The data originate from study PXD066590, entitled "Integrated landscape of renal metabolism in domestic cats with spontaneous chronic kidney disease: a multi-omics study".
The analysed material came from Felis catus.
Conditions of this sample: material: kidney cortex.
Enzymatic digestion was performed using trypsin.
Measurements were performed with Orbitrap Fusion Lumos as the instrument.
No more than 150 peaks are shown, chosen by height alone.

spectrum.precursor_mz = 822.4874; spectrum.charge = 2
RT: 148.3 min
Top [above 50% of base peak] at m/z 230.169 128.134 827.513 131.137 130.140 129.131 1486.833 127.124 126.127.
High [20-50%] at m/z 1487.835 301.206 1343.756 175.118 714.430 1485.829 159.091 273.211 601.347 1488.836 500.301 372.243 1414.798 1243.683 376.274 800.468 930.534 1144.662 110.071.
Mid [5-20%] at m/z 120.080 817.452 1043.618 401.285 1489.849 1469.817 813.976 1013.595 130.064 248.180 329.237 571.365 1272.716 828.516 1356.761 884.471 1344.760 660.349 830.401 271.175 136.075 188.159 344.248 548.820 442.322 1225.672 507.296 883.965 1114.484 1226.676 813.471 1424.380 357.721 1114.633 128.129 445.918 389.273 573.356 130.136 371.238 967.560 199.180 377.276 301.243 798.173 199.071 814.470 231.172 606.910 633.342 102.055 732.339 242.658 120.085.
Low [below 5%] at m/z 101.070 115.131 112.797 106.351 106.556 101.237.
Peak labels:
101.070	Q immonium
102.055	E immonium
126.127	reporter
127.124	reporter
128.129	reporter
128.134	reporter
129.131	reporter
130.136	reporter
130.140	reporter
131.137	reporter
159.091	W immonium
175.118	y1
230.169	whole tag
231.172	whole tag M+1
271.175	y2-NH3
273.211	a1
301.206	b1
344.248	a2
372.243	b2
401.285	y3
500.301	b3
573.356	a4
601.347	b4
714.430	b5
813.471	p-H2O^2+
813.976	p-NH3^2+
817.452	y6
827.513	b6
828.516	b6 M+1
930.534	y7
1013.595	b7
1043.618	y8
1114.633	b8
1144.662	y9
1225.672	b9-H2O
1226.676	b9-H2O M+1
1243.683	b9
1272.716	y10
1343.756	y11
1344.760	y11 M+1
1356.761	b10
Interpretation: (tmt)-AAQTLLWTELIR
Assignment confidence: very high
Modified residues: a TMT 6/10/11-plex tag on the N-terminus | Theoretical neutral mass: 1642.9609 Da | Mass error: -0.4 ppm | Explained intensity: 67% | Bond coverage: 11 of 11 | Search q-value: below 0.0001 | Organism: Felis catus | Order not fixed by the main ion series: none